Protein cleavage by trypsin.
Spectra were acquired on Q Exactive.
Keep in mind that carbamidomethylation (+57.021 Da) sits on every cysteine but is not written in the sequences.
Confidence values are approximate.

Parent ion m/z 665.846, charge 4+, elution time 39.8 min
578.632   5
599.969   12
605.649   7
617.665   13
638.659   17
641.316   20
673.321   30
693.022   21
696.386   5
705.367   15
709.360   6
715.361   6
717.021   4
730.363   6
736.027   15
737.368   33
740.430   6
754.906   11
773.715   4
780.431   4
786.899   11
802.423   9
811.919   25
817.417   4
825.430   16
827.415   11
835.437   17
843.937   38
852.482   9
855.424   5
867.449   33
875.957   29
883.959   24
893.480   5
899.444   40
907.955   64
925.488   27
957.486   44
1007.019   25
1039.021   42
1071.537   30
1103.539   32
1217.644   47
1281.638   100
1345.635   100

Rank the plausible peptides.
#1 DILLEYVQNVKPEFM(ox)EM(ox)FVKR (confidence 99%)

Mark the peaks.
638.659: y15^3 | 641.316: y10-CH4SO^2 | 673.321: y10^2 | 693.022: y16^3 | 696.386: y5 | 705.367: y11-CH4SO^2 | 736.027: y17^3 | 737.368: y11^2 | 754.906: y12-CH4SO^2 | 773.715: y18^3 | 786.899: y12^2 | 811.919: y13-CH4SO^2 | 825.430: y6 | 843.937: y13^2 | 875.957: y14-CH4SO^2 | 899.444: y14-NH3^2 | 907.955: y14^2 | 925.488: y15-CH4SO^2 | 957.486: y15^2 | 1007.019: y16-CH4SO^2 | 1039.021: y16^2 | 1071.537: b9-NH3 | 1103.539: y17^2 | 1281.638: y10-CH4SO | 1345.635: y10